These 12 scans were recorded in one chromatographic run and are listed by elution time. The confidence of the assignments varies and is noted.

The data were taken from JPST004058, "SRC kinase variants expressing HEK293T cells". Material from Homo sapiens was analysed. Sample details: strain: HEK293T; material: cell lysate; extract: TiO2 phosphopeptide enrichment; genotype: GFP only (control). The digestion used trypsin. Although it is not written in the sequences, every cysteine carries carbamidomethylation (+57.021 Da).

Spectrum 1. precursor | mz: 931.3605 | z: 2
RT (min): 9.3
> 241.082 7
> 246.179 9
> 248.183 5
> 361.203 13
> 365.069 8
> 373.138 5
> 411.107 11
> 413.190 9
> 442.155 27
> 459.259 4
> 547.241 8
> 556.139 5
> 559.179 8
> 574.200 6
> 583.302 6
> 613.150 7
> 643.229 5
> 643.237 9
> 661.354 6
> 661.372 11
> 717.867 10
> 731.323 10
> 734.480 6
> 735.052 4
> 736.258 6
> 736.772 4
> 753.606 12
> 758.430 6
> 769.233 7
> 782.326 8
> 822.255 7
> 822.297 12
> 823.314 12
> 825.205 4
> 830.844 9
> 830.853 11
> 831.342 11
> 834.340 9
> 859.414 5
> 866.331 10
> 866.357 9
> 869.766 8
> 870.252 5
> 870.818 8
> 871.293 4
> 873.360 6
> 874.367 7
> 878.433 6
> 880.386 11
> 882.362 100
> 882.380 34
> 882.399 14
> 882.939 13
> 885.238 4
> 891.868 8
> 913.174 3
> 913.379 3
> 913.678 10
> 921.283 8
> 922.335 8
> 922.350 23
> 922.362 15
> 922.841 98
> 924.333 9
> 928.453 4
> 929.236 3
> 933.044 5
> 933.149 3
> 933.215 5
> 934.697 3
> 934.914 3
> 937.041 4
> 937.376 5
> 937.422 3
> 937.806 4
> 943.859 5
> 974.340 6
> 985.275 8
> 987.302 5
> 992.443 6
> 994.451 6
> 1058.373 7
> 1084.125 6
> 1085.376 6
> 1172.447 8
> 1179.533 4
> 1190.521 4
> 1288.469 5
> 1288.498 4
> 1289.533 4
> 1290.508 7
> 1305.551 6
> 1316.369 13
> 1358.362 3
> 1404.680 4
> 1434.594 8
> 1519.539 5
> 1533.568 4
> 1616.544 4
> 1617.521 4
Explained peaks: none
Plausible peptides: unidentified

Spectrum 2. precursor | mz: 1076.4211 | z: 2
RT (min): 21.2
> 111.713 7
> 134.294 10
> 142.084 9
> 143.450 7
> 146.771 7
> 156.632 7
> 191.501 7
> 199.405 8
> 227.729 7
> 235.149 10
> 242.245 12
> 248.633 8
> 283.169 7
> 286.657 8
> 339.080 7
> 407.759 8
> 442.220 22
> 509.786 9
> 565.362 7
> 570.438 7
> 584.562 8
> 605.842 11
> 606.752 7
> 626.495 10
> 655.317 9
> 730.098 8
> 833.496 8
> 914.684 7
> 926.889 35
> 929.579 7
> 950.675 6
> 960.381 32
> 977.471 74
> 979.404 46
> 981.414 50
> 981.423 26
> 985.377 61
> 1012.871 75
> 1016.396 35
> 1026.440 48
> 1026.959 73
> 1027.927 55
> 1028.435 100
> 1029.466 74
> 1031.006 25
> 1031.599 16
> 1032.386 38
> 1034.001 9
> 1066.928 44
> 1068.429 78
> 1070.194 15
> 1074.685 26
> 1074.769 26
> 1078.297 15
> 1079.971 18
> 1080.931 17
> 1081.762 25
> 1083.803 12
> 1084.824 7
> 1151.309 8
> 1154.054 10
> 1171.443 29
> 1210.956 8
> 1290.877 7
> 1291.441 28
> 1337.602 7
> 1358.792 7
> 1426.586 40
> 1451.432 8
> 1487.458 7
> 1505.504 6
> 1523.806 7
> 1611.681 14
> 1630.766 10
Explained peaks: none
Plausible peptides: unassigned

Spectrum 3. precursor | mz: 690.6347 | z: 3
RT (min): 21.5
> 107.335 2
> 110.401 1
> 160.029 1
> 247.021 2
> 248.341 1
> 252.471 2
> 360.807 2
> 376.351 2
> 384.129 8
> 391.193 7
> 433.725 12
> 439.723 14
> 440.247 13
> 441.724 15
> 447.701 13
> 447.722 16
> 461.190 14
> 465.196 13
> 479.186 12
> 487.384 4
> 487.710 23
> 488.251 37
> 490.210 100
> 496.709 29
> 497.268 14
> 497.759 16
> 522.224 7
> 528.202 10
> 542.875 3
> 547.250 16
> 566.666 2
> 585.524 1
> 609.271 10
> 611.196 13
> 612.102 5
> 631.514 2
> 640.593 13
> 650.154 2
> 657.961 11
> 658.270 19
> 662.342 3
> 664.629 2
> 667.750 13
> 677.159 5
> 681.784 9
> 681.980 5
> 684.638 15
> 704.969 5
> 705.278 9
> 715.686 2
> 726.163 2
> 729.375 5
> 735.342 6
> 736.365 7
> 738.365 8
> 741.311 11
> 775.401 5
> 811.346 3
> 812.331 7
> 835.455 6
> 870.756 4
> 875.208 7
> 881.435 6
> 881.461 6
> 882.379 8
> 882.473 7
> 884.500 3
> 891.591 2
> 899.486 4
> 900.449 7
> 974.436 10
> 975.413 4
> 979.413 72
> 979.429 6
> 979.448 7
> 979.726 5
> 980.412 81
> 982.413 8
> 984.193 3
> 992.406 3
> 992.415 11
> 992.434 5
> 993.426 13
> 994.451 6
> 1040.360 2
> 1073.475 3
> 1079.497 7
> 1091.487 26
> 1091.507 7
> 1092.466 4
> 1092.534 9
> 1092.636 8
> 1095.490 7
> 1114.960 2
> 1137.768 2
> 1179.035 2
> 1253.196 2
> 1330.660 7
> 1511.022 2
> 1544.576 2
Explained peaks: 522.224 = y4, 609.271 = y5, 979.413 = y9, 490.210 = y9 2+, 461.190 = b8 2+, 992.415 = b9, 496.709 = b9 2+, 1091.487 = b10, 881.435 = y9-H3PO4, 705.278 = b6-H2O, 447.722 = b9-H3PO4 2+, 487.710 = b9-H2O 2+, 1073.475 = b10-H2O, 497.268 = b10-H3PO4 2+, 684.638 = p-H2O 3+, 993.426 = b9 isotope
Plausible peptides:
1) RSSQPS[+79.9663]PTAVPASDSPPT[+79.9663]K | low
2) RSSQPS[+79.9663]PTAVPASDS[+79.9663]PPTK | very low
3) RSS[+79.9663]QPSPTAVPASDSPPT[+79.9663]K | very low
4) RSSQPSPT[+79.9663]AVPASDSPPT[+79.9663]K | very low
Localization is not certain.

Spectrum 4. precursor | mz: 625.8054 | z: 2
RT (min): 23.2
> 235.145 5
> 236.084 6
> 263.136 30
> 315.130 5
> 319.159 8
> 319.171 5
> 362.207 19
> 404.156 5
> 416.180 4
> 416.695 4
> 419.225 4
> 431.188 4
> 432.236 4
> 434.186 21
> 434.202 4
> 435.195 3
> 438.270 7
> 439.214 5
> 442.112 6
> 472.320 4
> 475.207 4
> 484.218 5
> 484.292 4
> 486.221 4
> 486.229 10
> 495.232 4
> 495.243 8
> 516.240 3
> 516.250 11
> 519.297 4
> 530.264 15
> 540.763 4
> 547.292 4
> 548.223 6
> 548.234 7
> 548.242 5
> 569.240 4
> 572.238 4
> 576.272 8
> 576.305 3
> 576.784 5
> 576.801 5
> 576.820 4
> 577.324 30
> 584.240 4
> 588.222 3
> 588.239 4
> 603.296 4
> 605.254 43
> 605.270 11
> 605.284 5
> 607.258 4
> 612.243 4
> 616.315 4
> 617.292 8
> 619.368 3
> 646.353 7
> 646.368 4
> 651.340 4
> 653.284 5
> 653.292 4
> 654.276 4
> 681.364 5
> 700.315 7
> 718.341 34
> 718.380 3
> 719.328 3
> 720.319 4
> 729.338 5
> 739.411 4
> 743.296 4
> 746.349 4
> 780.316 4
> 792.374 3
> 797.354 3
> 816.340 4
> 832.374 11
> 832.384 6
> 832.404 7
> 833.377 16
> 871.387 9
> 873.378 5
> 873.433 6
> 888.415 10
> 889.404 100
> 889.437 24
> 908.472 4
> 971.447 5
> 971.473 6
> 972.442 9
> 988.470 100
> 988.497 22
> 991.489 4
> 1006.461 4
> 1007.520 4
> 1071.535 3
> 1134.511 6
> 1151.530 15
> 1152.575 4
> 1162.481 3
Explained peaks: 419.225 = y4, 547.292 = y5, 792.374 = y8, 991.489 = y10, 530.264 = b6, 617.292 = b7, 832.384 = b9, 616.315 = y6-H2O, 972.442 = b11-H2O
Plausible peptides:
1) TSAQAASSQSANK | very low

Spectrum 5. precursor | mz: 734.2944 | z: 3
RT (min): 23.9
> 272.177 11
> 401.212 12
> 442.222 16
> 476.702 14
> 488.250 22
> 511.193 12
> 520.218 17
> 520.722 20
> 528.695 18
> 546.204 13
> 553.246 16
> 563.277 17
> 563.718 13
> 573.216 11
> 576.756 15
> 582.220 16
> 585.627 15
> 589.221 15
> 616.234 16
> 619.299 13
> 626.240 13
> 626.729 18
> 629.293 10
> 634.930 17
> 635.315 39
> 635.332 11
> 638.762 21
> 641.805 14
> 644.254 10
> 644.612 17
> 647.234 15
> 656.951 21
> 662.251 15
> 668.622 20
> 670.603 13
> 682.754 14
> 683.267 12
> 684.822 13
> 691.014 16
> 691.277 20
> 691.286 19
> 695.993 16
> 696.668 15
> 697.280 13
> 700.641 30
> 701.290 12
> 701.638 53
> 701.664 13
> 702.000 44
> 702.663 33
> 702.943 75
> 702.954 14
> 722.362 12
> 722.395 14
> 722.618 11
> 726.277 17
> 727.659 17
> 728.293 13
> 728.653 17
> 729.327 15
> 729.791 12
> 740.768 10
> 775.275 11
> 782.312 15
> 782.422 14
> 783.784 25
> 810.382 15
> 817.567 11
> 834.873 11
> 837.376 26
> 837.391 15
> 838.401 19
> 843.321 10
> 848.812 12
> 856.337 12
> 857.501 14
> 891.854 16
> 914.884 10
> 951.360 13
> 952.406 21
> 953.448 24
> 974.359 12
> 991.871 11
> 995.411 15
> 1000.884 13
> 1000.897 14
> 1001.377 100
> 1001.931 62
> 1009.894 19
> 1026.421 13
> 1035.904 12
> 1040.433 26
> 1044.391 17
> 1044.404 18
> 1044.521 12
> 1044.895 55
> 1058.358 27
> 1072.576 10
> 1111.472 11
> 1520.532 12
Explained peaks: 401.212 = y3, 488.250 = y4, 635.315 = y5, 837.376 = y7, 952.406 = y8, 476.702 = y8 2+, 520.218 = y9 2+, 856.337 = y14 2+, 1000.884 = y17 2+, 1044.391 = y18 2+, 546.204 = b9 2+, 682.754 = b12 2+, 783.784 = b14 2+, 991.871 = y17-H2O 2+, 995.411 = y18-H3PO4 2+, 629.293 = b6-NH3, 573.216 = b10-NH3 2+, 616.234 = b11-H2O 2+, 691.277 = b13-H3PO4 2+, 775.275 = b14-NH3 2+, 848.812 = b15-NH3 2+, 701.638 = p-H3PO4 3+, 728.293 = p-H2O 3+, 520.722 = y9 2+ isotope
Plausible peptides:
1) LSSSDRYS[+79.9663]DASDDSFSEPR | moderate
2) LSSSDRY[+79.9663]SDASDDSFSEPR | very low
3) LSSSDRYSDAS[+79.9663]DDSFSEPR | very low
Localization is not certain.
Protein's organism: Homo sapiens

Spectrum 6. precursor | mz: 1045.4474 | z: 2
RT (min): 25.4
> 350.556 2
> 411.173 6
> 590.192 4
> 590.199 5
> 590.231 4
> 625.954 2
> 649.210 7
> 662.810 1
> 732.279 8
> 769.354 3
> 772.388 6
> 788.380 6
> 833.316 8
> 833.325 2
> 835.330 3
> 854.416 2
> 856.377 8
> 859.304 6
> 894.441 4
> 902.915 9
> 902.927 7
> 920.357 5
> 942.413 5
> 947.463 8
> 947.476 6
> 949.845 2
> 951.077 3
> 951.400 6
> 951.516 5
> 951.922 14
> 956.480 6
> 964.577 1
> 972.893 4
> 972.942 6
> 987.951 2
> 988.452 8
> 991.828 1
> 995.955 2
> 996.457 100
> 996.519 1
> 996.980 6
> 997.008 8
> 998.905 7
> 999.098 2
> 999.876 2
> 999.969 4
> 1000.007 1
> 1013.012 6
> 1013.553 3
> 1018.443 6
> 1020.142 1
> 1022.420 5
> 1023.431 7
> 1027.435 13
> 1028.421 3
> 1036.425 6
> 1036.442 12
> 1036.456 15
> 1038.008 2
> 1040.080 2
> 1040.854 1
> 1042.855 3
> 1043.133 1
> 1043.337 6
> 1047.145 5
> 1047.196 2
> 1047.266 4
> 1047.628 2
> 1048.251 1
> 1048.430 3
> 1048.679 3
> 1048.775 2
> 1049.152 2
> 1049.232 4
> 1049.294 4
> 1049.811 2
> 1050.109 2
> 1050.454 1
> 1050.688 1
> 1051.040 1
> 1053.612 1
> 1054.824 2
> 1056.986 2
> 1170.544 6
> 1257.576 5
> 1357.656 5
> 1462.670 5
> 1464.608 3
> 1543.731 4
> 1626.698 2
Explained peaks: 769.354 = y7, 856.377 = y8, 1170.544 = y11, 1257.576 = y12, 590.199 = b5, 833.316 = b8, 920.357 = b9, 902.915 = y18-NH3 2+, 662.810 = b14-H3PO4 2+, 996.457 = p-H3PO4 2+, 1036.442 = p-H2O 2+
Plausible peptides:
1) S[+79.9663]TPSHGSVSSLNSTGSLS[+79.9663]PK | low
2) STPS[+79.9663]HGSVSSLNSTGSLS[+79.9663]PK | very low
3) ST[+79.9663]PSHGSVSSLNSTGSLS[+79.9663]PK | very low
4) S[+79.9663]TPSHGSVSSLNSTGS[+79.9663]LSPK | very low
Localization is not certain.

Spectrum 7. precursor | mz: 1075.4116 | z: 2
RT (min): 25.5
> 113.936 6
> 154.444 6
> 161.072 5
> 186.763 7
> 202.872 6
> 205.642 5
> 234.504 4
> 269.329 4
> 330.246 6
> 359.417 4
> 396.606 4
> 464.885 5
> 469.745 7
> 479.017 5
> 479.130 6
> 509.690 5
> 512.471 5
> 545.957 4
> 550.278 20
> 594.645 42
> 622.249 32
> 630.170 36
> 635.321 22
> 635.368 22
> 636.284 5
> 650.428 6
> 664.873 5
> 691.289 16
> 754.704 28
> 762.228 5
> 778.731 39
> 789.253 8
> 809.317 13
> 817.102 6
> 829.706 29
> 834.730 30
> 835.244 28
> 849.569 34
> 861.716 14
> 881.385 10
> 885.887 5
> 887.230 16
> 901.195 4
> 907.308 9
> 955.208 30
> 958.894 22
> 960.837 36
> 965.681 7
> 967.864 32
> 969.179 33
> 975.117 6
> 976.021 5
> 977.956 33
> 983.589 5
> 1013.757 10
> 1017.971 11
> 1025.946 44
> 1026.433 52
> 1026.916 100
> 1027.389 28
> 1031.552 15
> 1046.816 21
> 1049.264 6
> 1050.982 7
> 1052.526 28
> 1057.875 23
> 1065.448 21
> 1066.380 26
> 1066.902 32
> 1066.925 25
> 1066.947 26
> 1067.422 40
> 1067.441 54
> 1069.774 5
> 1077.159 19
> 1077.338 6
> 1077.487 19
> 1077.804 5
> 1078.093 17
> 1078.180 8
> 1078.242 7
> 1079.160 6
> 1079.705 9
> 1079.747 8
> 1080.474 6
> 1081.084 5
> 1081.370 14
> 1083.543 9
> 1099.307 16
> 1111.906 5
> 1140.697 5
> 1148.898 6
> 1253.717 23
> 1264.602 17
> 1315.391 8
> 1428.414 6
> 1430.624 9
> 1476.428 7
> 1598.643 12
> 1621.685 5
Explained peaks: 635.321 = y5, 887.230 = b8, 1099.307 = b10, 1315.391 = b12, 622.249 = b7-H3PO4, 789.253 = b8-H3PO4, 809.317 = b16-H3PO4 2+, 1026.433 = p-H3PO4 2+, 1066.902 = p-NH3 2+
Plausible peptides:
1) S[+79.9663]EAGHASS[+79.9663]PDSEVTSLCQK | moderate
2) S[+79.9663]EAGHAS[+79.9663]SPDSEVTSLCQK | very low
Localization is not certain.
Protein's organism: Homo sapiens

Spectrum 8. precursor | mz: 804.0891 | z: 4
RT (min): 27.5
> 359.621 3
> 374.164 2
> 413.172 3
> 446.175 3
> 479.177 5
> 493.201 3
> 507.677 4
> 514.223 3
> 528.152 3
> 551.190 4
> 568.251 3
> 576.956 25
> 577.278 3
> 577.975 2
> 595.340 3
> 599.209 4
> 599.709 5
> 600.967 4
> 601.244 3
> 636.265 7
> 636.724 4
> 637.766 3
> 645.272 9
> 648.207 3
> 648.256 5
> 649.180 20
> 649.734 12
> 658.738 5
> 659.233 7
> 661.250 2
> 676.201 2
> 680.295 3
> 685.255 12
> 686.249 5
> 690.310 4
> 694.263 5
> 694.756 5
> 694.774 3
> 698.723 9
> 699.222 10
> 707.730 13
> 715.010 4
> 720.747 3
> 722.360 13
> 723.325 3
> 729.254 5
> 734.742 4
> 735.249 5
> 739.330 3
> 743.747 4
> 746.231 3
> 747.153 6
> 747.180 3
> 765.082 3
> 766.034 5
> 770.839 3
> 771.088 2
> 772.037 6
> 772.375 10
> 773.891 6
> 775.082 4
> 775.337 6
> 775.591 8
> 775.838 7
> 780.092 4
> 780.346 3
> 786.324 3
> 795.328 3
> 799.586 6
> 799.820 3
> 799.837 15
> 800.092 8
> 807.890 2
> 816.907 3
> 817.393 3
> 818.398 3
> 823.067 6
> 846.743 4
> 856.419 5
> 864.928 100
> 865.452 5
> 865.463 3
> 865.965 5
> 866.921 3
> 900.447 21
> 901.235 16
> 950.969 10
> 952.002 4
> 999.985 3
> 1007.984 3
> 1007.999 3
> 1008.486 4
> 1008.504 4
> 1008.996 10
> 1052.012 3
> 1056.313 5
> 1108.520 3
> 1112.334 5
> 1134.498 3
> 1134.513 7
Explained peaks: 690.310 = y6, 818.398 = y7, 1134.513 = y11, 722.360 = y14 2+, 864.928 = y17 2+, 576.956 = y17 3+, 900.447 = y18 2+, 950.969 = y19 2+, 1007.984 = y20 2+, 1108.520 = y23 2+, 823.067 = y26 3+, 747.153 = b6, 901.235 = b8, 528.152 = b10 2+, 1112.334 = b11, 707.730 = b14 2+, 807.890 = y16-NH3 2+, 856.419 = y17-NH3 2+, 649.180 = b6-H3PO4, 746.231 = b7-H3PO4, 479.177 = b10-H3PO4 2+, 507.677 = b11-H3PO4 2+, 551.190 = b12-H3PO4 2+, 648.207 = b13-H2O 2+, 658.738 = b14-H3PO4 2+, 698.723 = b14-H2O 2+, 699.222 = b14-NH3 2+, 694.263 = b15-H3PO4 2+, 734.742 = b15-NH3 2+, 799.586 = p-H2O 4+, 799.837 = p-NH3 4+, 374.164 = internal-SNTA, 514.223 = internal-PGGSNT, 735.249 = b15-NH3 2+ isotope, 800.092 = p-NH3 4+ isotope, 1008.486 = y20 2+ isotope, 1008.996 = y20 2+ 2nd isotope
Plausible peptides:
1) S[+79.9663]HMSGS[+79.9663]PGPGGSNTAPSTPVIGGSDKPGMEEK | low
2) SHMS[+79.9663]GS[+79.9663]PGPGGSNTAPSTPVIGGSDKPGMEEK | very low
3) S[+79.9663]HMS[+79.9663]GSPGPGGSNTAPSTPVIGGSDKPGMEEK | very low
Localization is not certain.
Protein's organism: Homo sapiens

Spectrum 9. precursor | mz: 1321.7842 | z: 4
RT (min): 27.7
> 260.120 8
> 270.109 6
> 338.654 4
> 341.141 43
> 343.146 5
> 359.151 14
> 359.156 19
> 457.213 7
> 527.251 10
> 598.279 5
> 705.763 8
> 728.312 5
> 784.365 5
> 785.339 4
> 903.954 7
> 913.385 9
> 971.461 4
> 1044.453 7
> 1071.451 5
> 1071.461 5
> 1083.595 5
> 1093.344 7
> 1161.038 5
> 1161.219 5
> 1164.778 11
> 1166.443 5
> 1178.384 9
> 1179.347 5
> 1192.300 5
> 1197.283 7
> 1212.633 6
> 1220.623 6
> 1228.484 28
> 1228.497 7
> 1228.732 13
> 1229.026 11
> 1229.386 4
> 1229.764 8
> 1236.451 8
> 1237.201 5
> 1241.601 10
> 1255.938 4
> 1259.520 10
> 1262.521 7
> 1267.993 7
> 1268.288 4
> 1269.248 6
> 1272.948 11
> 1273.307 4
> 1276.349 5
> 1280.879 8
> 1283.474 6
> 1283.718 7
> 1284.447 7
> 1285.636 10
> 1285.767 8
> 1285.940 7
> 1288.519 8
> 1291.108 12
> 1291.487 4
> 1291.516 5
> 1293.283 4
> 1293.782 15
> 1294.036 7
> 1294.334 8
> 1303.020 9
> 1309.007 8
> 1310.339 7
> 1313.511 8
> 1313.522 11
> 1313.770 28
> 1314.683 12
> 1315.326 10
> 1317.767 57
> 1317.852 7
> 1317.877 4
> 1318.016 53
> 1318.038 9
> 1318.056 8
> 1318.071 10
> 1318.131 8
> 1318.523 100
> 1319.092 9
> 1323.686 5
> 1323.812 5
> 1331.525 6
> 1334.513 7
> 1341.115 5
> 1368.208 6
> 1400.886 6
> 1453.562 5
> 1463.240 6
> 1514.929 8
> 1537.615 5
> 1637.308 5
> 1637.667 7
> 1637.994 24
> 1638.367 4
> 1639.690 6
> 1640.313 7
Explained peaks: none
Plausible peptides: no peptide assigned

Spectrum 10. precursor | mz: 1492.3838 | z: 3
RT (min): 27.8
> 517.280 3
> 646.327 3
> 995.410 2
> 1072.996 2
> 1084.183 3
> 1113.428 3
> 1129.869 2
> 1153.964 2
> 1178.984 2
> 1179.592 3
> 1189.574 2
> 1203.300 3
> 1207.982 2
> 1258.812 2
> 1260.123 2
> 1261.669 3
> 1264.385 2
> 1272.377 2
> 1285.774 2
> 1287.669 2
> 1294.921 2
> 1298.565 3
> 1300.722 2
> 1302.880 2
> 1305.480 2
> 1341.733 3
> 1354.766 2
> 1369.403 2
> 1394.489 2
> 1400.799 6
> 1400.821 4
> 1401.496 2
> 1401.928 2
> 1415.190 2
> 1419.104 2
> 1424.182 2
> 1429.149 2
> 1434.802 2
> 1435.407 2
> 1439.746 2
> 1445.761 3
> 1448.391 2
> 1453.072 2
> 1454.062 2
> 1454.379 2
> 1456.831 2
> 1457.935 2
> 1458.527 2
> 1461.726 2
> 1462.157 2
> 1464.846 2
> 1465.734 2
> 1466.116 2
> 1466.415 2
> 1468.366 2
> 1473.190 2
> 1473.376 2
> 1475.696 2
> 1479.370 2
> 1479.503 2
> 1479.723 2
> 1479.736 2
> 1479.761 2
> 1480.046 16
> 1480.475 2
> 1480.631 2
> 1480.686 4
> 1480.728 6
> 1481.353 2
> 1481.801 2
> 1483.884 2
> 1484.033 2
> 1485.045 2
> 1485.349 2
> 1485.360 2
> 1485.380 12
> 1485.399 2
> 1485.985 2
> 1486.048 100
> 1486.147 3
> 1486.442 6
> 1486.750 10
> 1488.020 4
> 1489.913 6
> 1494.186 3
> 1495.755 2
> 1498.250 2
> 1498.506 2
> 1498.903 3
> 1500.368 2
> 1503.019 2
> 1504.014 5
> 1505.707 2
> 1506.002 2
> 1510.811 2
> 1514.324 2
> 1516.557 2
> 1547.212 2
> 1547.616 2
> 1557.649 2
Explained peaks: none
Plausible peptides: no confident match

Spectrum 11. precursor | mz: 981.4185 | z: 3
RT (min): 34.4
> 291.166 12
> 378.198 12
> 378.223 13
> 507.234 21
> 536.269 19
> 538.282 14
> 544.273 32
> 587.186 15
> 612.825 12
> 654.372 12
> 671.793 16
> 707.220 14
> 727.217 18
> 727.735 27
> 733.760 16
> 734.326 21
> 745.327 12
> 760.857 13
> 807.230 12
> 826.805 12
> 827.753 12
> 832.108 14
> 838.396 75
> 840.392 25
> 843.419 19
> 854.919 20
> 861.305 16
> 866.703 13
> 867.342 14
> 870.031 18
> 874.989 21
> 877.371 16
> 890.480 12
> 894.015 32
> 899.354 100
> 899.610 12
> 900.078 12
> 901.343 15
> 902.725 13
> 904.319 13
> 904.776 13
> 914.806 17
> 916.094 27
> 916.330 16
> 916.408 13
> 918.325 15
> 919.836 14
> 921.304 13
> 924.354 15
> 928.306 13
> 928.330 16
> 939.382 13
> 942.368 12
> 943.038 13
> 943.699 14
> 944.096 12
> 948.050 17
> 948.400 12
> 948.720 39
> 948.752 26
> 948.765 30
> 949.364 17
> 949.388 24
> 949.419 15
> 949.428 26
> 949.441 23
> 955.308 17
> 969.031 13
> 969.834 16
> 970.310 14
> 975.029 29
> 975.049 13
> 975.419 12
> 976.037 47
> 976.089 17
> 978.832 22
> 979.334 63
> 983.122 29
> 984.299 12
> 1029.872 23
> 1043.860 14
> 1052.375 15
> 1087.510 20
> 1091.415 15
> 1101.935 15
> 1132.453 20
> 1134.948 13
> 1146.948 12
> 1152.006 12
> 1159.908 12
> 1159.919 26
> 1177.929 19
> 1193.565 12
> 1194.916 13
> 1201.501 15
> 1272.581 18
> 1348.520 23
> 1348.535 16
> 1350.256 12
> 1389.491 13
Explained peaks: none
Plausible peptides: unidentified

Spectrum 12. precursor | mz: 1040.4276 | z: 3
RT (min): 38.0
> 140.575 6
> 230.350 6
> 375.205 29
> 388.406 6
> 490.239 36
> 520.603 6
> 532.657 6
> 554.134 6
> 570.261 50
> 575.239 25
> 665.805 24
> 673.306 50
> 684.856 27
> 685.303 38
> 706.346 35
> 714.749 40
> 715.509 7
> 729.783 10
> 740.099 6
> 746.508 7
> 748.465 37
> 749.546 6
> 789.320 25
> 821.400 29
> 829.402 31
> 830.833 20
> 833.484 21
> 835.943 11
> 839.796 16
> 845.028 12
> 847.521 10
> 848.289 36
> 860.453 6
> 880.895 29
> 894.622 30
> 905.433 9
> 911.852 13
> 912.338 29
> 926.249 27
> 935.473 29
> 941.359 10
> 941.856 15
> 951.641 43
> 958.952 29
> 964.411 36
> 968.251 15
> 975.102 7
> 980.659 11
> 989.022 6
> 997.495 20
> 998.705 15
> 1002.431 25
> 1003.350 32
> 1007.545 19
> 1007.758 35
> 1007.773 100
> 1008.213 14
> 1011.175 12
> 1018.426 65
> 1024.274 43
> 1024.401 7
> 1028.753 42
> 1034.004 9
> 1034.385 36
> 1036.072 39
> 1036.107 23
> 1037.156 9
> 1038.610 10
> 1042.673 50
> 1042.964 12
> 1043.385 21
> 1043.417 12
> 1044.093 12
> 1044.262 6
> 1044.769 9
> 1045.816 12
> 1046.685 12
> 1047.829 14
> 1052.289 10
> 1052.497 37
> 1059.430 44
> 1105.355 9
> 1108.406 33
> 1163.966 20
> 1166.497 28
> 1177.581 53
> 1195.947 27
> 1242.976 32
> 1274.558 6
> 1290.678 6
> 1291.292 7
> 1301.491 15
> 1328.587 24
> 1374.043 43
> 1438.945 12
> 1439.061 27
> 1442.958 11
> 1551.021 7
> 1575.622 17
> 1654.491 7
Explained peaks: 375.205 = y3, 490.239 = y4, 905.433 = y8, 1052.497 = y9, 1328.587 = y11, 1439.061 = y24 2+, 673.306 = b6, 829.402 = b7, 1166.497 = b10, 1575.622 = b13, 1034.385 = b17 2+, 997.495 = b9-H3PO4, 575.239 = b10-NH3 2+, 1242.976 = b21-NH3 2+, 1007.773 = p-H3PO4 3+
Plausible peptides:
1) LEDSEVRS[+79.9663]VAS[+79.9663]NQSEM[+15.9949]EFSSLQDMPK | low
2) LEDSEVRS[+79.9663]VASNQS[+79.9663]EM[+15.9949]EFSSLQDMPK | very low
Localization is not certain.